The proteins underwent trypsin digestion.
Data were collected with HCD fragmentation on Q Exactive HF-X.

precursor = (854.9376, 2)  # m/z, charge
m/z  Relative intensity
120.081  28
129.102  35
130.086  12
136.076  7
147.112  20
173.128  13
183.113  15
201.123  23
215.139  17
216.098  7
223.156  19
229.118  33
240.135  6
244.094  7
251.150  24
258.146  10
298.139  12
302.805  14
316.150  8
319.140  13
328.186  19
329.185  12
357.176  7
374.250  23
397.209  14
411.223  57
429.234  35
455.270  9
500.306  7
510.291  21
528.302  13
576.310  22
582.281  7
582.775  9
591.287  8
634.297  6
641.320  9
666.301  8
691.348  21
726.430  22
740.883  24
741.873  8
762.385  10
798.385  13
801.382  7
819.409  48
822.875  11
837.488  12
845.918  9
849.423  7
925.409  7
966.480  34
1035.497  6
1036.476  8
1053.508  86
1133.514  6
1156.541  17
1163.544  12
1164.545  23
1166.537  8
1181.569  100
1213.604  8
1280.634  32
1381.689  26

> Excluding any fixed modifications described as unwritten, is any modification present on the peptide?
Nope.

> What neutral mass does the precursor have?
Taking the proton mass 1.00728 off the m/z and then multiplying by 2 gives 1707.861 Da.

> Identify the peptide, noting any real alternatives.
LDVTVQSFGWSDRAK 99%

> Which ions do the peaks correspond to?
1181.569 -> y10, 1053.508 -> y9, 411.223 -> b4-18, 819.409 -> y7, 129.102 -> y1-18, 429.234 -> b4, 966.480 -> y8, 229.118 -> b2, 1280.634 -> y11, 120.081 -> imm. F, 1381.689 -> y12, 740.883 -> y13^2, 1164.545 -> y10-17, 201.123 -> a2, 374.250 -> y3, 576.310 -> y5, 691.348 -> y12^2, 510.291 -> b5-18, 147.112 -> y1, 328.186 -> b3, 528.302 -> b5, 798.385 -> y14^2, 298.139 -> int. DVT-18, 130.086 -> y1-17, 1163.544 -> y10-18, 762.385 -> y6, 582.775 -> y10-17^2, 591.287 -> y10^2, 1036.476 -> y9-17, 316.150 -> int. DVT, 500.306 -> a5, 216.098 -> int. QS, 582.281 -> y10-18^2, 1035.497 -> y9-18